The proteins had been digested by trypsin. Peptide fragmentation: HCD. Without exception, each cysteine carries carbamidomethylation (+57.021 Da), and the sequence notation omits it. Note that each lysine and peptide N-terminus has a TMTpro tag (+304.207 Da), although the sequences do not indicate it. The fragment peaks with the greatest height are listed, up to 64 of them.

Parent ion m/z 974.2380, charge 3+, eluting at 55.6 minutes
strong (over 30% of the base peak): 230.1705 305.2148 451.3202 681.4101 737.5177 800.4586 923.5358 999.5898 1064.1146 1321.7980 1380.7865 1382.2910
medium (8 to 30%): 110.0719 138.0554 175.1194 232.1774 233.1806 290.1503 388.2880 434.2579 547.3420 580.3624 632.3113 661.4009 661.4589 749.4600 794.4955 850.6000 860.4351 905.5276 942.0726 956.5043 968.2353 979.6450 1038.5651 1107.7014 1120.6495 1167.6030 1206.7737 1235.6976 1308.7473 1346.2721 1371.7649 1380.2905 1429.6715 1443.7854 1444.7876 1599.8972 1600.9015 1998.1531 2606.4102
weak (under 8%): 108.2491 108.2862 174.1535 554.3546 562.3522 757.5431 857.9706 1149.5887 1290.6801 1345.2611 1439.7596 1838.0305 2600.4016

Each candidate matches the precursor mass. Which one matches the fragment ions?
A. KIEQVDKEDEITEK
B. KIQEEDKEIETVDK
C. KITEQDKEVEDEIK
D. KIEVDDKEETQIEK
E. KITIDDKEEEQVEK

A
Matched b and y ions stand at 24 for A, 6 for B, 4 for C, 7 for D and 5 for E.

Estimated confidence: almost certain
Peak annotations:
451.3202,y1
681.4101,y3
1321.7980,b6
305.2148,whole tag
999.5898,b9++
923.5358,y5
737.5177,b1
1064.1146,b10++
800.4586,y8++
794.4955,y4
580.3624,y2
979.6450,b3
1107.7014,b4
1038.5651,y6
1120.6495,b11++
661.4009,b6++
1235.6976,b13++
1206.7737,b5
850.6000,b2
942.0726,b8++
968.2353,precursor-H2O+++
1998.1531,b9
1600.9015,y8 isotope
905.5276,y5-H2O
1167.6030,y7
1599.8972,y8
857.9706,y9++
1149.5887,y7-H2O
562.3522,y2-H2O
554.3546,b4++